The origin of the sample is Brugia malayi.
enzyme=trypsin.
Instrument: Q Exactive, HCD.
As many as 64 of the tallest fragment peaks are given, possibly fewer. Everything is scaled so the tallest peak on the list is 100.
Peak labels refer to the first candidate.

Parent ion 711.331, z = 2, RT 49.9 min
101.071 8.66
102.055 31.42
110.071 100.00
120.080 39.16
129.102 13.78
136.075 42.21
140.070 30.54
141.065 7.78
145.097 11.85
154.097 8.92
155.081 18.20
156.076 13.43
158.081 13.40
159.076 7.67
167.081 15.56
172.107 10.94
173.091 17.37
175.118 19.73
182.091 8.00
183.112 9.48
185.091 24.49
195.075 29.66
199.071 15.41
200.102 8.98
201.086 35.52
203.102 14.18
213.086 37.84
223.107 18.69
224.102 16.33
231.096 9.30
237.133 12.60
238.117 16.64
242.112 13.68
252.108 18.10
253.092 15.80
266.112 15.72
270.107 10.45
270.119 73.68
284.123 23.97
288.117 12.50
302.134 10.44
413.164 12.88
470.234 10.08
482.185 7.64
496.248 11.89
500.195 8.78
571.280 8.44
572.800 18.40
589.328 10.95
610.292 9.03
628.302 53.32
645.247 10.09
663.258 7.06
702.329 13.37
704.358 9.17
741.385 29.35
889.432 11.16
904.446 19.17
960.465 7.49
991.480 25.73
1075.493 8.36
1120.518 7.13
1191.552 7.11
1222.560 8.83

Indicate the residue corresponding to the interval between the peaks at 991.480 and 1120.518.
A gap of 129.038 fits glutamate (E), residue mass 129.043.

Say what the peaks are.
a1 = 102.055, imm. H = 110.071, imm. Y = 136.075, int. GT-H2O = 141.065, int. TA-CO = 145.097, int. TA-H2O = 155.081, int. GT = 159.076, int. TA = 173.091, int. AE = 201.086, a2 = 203.102, b2-H2O = 213.086, b2 = 231.096, int. VH = 237.133, y2-H2O = 252.108, y2-NH3 = 253.092, int. AES-H2O = 270.107, y2 = 270.119, b3-H2O = 284.123, int. AES = 288.117, b3 = 302.134, b4-H2O = 413.164, y4 = 470.234, y9²⁺ = 496.248, b5-H2O = 500.195, y5 = 571.280, y6-H2O = 610.292, y6 = 628.302, b6-H2O = 663.258, parent-H2O²⁺ = 702.329, y7 = 741.385, y8 = 904.446, y9 = 991.480, y10 = 1120.518, y11 = 1191.552

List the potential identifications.
ETAESYLGTTVHN
Confidence in the match: firm, 99%

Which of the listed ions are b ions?
b2 and b3.

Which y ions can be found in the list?
y2, y4, y5, y6, y7, y8, y9, y10 and y11.